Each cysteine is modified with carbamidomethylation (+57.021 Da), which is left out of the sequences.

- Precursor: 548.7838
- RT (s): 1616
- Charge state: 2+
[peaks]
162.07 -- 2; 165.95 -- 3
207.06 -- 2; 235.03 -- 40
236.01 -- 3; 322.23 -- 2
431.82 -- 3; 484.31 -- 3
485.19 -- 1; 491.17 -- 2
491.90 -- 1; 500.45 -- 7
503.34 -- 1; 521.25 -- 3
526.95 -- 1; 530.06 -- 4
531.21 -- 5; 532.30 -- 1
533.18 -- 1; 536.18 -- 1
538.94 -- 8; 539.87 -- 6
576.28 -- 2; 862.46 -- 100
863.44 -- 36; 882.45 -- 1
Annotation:
521.25	y4
862.46	y7 +PML
431.82	y7++
500.45	y8++ +H
235.03	b2 +PH
576.28	b5 +PML
207.06	a2
863.44	y7 isotope
Proposed peptides:
* PHPMLPNYK (weak)

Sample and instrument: The sample was taken from Homo sapiens. Recorded for this sample: strain: HEK293 (protein source); material: recombinant deubiquitinated TOP2B protein, gel band; method: nano C18 LC-MS/MS, LTQ-Orbitrap Velos Pro, CID top-10. Digested with trypsin. The experiment used CID for fragmentation. Fragment masses are of low resolution, good to about 0.5 m/z.